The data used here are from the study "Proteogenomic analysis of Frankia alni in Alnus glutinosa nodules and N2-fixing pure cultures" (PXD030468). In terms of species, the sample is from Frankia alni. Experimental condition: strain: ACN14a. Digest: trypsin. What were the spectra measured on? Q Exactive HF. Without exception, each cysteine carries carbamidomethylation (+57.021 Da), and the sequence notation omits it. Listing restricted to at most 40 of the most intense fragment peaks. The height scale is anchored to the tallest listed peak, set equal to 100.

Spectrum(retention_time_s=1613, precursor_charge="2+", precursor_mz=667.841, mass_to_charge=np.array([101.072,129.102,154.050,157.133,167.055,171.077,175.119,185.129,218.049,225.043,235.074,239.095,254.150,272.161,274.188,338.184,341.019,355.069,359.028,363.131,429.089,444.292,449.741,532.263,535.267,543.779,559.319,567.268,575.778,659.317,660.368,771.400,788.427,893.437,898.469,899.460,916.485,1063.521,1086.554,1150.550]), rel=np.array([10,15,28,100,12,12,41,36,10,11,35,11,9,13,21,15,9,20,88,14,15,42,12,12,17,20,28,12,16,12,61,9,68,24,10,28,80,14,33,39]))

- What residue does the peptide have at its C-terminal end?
  Residue: arginine (R).

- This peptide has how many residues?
  Residue count: 12.

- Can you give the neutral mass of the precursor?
  1333.667 Da = 2 × (m/z − 1.00728).

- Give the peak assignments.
  101.072 is immonium Q, 157.133 is a2, 175.119 is y1, 185.129 is b2, 235.074 is internal SM(ox), 254.150 is b3-18, 272.161 is b3, 274.188 is y2, 363.131 is internal SM(ox)Q, 444.292 is y4, 449.741 is y8-18(2+), 532.263 is y9(2+), 543.779 is y10-64(2+), 559.319 is y5, 567.268 is y10-17(2+), 575.778 is y10(2+), 660.368 is y6, 771.400 is y7-17, 788.427 is y7, 898.469 is y8-18, 899.460 is y8-17, 916.485 is y8, 1063.521 is y9, 1086.554 is y10-64, 1150.550 is y10

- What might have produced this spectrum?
  AISM(ox)QQTDGLVR
Reliability: 99%
Alternative assignments: -

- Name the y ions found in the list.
  y1, y2, y4, y5, y6, y7, y8, y9 and y10.

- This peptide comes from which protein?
  ATP synthase subunit beta (atpD, Q0RDB4), residues 73 to 84.

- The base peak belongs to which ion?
  Identity of m/z 157.133: a2 - the first 2 residues (AI), charge 1+, minus CO.

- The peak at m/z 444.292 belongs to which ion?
  Peak m/z 444.292 -> y4: the last 4 residues (GLVR), charge 1+.